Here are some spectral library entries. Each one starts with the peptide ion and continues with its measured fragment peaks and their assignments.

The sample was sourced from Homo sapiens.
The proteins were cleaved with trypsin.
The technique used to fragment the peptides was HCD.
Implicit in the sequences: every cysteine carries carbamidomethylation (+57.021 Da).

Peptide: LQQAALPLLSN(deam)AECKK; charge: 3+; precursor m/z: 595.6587
120.081	269	?
129.103	231	y1-H2O
131.118	557	?
147.113	187	y1
172.108	73	QA-CO internal
175.119	97	?
183.149	427	LP-CO internal
185.165	139	?
200.103	270	QA internal
201.124	98	LS internal
208.097	139	?
211.144	389	LP internal
225.123	230	b2-NH3
240.099	83	?
242.150	520	b2
253.130	78	?
254.114	90	?
257.125	98	QQ internal
271.140	427	QAA internal
275.208	93	y2
289.133	186	CK internal
290.082	72	EC internal
311.135	213	?
318.164	70	y5^2
324.229	106	LPL internal
339.204	83	?
361.118	69	AEC internal
366.214	92	?
367.198	94	?
370.209	86	b3
372.122	103	?
375.675	68	y6^2
382.171	180	?
384.224	123	QAAL internal
419.193	93	y7^2
422.174	72	?
435.238	282	y3
448.216	88	?
458.261	83	?
475.735	72	y8^2
495.258	129	b5-NH3
512.283	274	b5
526.287	100	PLLSN(deam) internal
559.247	100	?
564.282	139	y4
577.258	121	?
580.803	365	y10^2
625.368	241	b6
635.318	305	y5
637.347	71	y11^2
690.340	104	?
714.428	73	?
722.421	82	b7
750.346	283	y6
837.377	759	y7
879.437	93	?
950.461	416	y8
1063.549	153	y9
1159.619	102	?
1160.599	999	y10
1273.686	83	y11
1312.783	72	?
1690.197	70	?
1792.557	69	?
Reliability: 99%

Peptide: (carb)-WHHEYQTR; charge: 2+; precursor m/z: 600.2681
182.182	35	?
224.118	48	?
238.094	33	?
258.098	23	?
267.108	30	HE internal
275.125	54	HH internal
278.235	28	?
286.176	38	?
288.203	41	?
296.150	87	?
307.118	67	?
322.129	42	?
324.145	323	?
350.124	31	?
367.151	179	b2
404.224	34	y3
417.198	286	y6^2
461.204	46	?
468.203	33	?
476.725	23	y7-H2O^2
480.322	34	?
485.727	538	y7^2
487.184	22	?
496.720	22	?
504.208	32	b3
510.807	37	?
511.310	48	?
511.813	84	?
533.293	39	?
538.821	30	?
557.765	61	?
559.809	55	?
560.312	116	?
560.814	199	?
561.246	67	?
564.771	38	?
567.288	182	y4
569.762	39	?
570.253	169	?
577.858	24	?
578.364	49	?
578.767	362	?
580.292	572	?
584.288	44	?
586.370	36	?
586.864	62	?
587.366	111	?
591.755	206	parent-NH3^2
691.393	35	?
696.329	363	y5
797.359	44	?
799.937	121	?
816.366	33	y6-NH3
829.357	29	?
833.388	999	y6
874.412	126	?
876.345	23	?
904.438	22	?
970.444	57	y7
975.471	23	?
989.438	89	?
1037.492	28	?
1039.474	30	?
1041.493	99	?
Reliability: 99%